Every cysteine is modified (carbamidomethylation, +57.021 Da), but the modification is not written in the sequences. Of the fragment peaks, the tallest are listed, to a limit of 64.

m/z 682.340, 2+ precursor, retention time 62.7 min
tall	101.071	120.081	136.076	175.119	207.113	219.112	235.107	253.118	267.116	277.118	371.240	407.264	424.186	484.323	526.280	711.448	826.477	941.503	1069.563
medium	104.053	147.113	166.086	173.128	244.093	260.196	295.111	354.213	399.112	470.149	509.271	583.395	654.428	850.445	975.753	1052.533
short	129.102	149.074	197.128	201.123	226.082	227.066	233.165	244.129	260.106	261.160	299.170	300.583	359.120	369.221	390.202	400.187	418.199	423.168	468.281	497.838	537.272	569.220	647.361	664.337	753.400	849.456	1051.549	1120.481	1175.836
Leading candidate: YMQDN(+0.98)GAVIPVR
Match confidence: 0.99
Not ruled out: none close
Mods: deamidation on N5; Calculated mass: 1362.6602 Da; Source protein: S-adenosylmethionine synthase isoform type-1 (MAT1A, Q00266); Protein positions: 188-199; Organism: Homo sapiens; Residues the ladder does not order: Y1-M2, P10-V11
Fragment ions:
mz,ion
101.07,imm. Q
104.05,imm. M
136.08,imm. Y
175.12,y1
197.13,internal PV
244.09,internal QD
260.11,internal MQ
267.12,a2
295.11,b2
354.21,y3-NH3
359.12,internal QDN(+0.98)
371.24,y3
423.17,b3
484.32,y4
526.28,y10-H2O 2+
583.40,y5
654.43,y6
711.45,y7
826.48,y8
941.50,y9
1051.55,y10-H2O
1052.53,y10-NH3
1069.56,y10

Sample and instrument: The specimen is from Homo sapiens. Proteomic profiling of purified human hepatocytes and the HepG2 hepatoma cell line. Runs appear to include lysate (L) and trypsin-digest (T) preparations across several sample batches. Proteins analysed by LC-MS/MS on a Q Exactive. Experimental condition: method: Q Exactive, LC-MS/MS. Fragmented by HCD.